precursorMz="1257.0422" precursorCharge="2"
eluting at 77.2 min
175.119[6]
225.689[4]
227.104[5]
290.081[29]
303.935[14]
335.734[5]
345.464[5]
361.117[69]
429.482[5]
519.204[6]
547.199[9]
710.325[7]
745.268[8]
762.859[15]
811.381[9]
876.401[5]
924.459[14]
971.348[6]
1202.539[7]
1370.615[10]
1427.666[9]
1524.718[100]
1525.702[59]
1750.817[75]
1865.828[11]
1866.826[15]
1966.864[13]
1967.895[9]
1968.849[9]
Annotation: y1 +R (175.12), y5 (710.33), y6 +T (811.38), y7 +L (924.46), y9 +YD (1202.54), y11 +PA (1370.62), y12 +G (1427.67), y13 +P (1524.72), y13(2+) (762.86), y15 +PE (1750.82), y16 +D (1865.83), y17 +T (1966.86), b2 +C(cam)E (290.08), b3 +A (361.12), b4 +W (547.20), b6-H2O (745.27), b8-H2O (971.35), a4 (519.20), int PE (227.10), y16 iso1 (1866.83)
Best candidate: C(cam)EAWTDPEPGPAYDLTFC(cam)EVR - 0.99
Mods: carbamidomethylation on C1 and carbamidomethylation on C18
Elemental formula: C110H157N27O37S2
Matched intensity: 78%
Backbone bonds with an ion: 13 of 20
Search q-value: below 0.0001
Taxon: Mus musculus

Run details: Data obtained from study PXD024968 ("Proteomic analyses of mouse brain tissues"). Material from Mus musculus was analysed. The study examines brain proteome changes in a creatine transporter (Slc6a8) knockout mouse model of creatine transporter deficiency and the effect of intranasal dodecyl creatine ester treatment. Label-free proteomics was done on cortex, hippocampus, cerebellum, brain stem and muscle from wild-type, vehicle-treated knockout and treated knockout mice (8 per group). This run set holds vehicle-treated knockout and wild-type mice. enzyme=trypsin. Fragmentation by HCD; spectra measured on Q Exactive HF.